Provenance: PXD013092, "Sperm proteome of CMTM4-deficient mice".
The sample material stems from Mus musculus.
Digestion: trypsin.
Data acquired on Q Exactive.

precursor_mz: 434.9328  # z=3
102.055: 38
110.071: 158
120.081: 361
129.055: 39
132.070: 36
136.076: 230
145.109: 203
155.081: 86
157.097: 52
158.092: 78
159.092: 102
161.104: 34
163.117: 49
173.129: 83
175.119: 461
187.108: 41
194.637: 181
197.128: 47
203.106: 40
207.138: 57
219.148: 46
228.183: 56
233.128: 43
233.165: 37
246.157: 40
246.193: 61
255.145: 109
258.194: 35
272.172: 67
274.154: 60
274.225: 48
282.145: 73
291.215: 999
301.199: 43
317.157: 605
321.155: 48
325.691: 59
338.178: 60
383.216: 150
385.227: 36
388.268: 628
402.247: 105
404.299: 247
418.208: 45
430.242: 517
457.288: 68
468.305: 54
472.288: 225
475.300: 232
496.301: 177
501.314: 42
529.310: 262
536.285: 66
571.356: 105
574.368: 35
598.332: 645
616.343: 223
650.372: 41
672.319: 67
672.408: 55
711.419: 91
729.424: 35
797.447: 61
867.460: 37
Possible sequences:
1. [iTRAQ4plex]-GDIVSLVSPK[iTRAQ4plex] (0.99)
Elemental formula: C53[13C]6H103N13[15N]2O17
Mass error: -2.5 ppm
Observed mass: 1301.777 Da
Order taken from the database: G1-D2
Annotation: cleaved tag 145.109 | int(VS) 187.108 | y2 2+ 194.637 | y1 291.215 | b2 317.157 | y2 388.268 | a3 402.247 | b3 430.242 | y3-H2O 457.288 | y3 475.300 | a4 501.314 | b4 529.310 | y4 574.368 | b5-H2O 598.332 | b5 616.343 | b6-H2O 711.419 | b6 729.424